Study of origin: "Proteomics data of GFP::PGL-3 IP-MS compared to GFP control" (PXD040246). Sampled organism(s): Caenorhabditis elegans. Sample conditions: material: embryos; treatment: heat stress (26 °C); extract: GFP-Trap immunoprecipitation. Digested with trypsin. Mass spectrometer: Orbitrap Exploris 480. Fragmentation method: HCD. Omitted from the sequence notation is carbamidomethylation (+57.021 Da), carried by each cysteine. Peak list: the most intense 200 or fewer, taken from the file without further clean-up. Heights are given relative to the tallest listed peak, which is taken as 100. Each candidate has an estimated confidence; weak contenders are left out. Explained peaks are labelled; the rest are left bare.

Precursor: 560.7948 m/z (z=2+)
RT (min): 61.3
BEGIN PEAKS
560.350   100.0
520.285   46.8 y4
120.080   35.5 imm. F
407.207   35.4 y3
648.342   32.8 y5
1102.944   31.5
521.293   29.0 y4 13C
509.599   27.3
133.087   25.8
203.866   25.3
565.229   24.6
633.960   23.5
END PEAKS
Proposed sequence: (pyro)-QFLTQLMTR (90%)
Elemental formula: C50H81N13O14S
Mass error: +0.3 ppm
Cleavages seen: 3 of 8
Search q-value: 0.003
Source protein: Pre-RNA processing 21 (prp-21, G5ECL3)
Location: 148-156
Order not shown by the fragments: Q1-T4, M7-R9